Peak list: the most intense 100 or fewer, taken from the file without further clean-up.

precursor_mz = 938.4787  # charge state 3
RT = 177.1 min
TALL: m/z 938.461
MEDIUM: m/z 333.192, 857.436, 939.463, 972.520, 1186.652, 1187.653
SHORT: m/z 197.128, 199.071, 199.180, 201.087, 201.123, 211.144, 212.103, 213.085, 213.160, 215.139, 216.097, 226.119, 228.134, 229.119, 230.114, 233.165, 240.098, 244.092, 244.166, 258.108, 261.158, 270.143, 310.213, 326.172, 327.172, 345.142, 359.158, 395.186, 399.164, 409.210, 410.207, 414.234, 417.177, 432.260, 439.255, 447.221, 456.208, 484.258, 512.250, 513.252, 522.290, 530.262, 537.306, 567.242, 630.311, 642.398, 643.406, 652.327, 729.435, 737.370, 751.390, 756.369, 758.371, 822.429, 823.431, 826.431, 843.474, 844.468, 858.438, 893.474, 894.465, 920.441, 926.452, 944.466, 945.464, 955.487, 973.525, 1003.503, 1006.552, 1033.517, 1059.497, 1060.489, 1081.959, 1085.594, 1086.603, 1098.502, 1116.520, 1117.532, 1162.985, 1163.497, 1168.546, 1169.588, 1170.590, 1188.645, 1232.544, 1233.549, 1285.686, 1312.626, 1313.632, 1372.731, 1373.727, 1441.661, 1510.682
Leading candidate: KADVSEQVSN(+0.98)GPVESVTLENSPLVWK
Assignment confidence: 99%
PTMs: deamidation on N10 | Molecular formula: C123H197N31O44 | Precursor error: +0.4 ppm | Observed mass: 2812.414 Da
Peak identities:
197.13  int PV
201.12  int VT
211.14  int PL
213.16  int LV
215.14  int TL
216.10  int EN-CO
228.13  int QV
229.12  int VE
230.11  int EQ-CO
240.10  int EQ-H2O
244.09  int EN
258.11  int EQ
310.21  int PLV
326.17  int PVE
327.17  int PVE isotope
333.19  y2+
345.14  int SEQ
359.16  int VSN(+0.98)G
414.23  b4+
432.26  y3+
530.26  b10++
630.31  b6+
642.40  y5+
643.41  y5+ isotope
729.44  y6+
751.39  y13++
758.37  b7+
843.47  y7+
857.44  b8+
858.44  b8+ isotope
926.45  b9-H2O+
944.47  b9+
945.46  b9+ isotope
955.49  y8-NH3+
972.52  y8+
973.53  y8+ isotope
1059.50  b10+
1085.59  y9+
1086.60  y9+ isotope
1098.50  b11-H2O+
1116.52  b11+
1117.53  b11+ isotope
1186.65  y10+
1187.65  y10+ isotope
1312.63  b13+
1313.63  b13+ isotope
1372.73  y12+
1373.73  y12+ isotope
1441.66  b14+
1510.68  b15-H2O+

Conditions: In terms of species, the sample is from Homo sapiens. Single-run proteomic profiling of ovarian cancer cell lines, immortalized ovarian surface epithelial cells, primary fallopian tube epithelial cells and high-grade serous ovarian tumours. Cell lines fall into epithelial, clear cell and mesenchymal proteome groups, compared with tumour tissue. The proteins had been digested by trypsin. Fragmentation technique: HCD.